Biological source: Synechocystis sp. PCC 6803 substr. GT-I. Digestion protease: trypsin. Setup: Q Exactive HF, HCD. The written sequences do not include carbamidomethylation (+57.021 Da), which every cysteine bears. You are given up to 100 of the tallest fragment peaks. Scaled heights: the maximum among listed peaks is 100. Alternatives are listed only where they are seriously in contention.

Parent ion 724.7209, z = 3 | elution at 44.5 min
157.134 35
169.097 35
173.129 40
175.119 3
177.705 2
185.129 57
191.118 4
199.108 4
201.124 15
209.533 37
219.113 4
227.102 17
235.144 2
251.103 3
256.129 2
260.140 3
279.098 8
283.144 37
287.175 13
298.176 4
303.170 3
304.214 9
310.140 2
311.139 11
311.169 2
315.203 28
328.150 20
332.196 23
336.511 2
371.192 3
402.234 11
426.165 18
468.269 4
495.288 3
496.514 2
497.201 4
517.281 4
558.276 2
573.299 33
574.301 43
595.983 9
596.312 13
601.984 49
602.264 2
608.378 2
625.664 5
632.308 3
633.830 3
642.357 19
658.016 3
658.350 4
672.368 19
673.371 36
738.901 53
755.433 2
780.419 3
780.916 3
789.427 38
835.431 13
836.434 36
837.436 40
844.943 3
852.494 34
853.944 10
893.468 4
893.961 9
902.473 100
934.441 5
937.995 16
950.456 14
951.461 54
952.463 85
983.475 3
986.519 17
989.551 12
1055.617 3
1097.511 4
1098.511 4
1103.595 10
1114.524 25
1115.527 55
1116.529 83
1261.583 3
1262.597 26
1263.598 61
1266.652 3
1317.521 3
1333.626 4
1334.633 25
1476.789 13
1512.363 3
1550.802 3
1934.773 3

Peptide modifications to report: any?
No.

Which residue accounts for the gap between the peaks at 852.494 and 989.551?
The spacing comes out at 137.057. That corresponds to histidine (H), residue mass 137.059.

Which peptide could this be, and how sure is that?
SLPAPETPLYNHPLPQLER
Confidence: 99%
Other contenders: n/a

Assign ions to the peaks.
175.119 is y1 +R | 642.357 is y5 | 755.433 is y6 +L | 852.494 is y7 +P | 989.551 is y8 +H | 1103.595 is y9 +N | 1266.652 is y10 +Y | 633.830 is y10 2+ | 1476.789 is y12 +PL | 738.901 is y12 2+ | 789.427 is y13 2+ +T | 853.944 is y14 2+ +E | 902.473 is y15 2+ +P | 937.995 is y16 2+ +A | 625.664 is y16 3+ | 986.519 is y17 2+ +P | 658.016 is y17 3+ | 201.124 is b2 +SL | 298.176 is b3 +P | 780.419 is y13-H2O 2+ | 780.916 is y13-NH3 2+ | 844.943 is y14-H2O 2+ | 893.468 is y15-H2O 2+ | 893.961 is y15-NH3 2+ | 173.129 is a2 | 310.140 is int PET-H2O | 328.150 is int PET | 371.192 is int QLE | 658.350 is y17 3+ iso1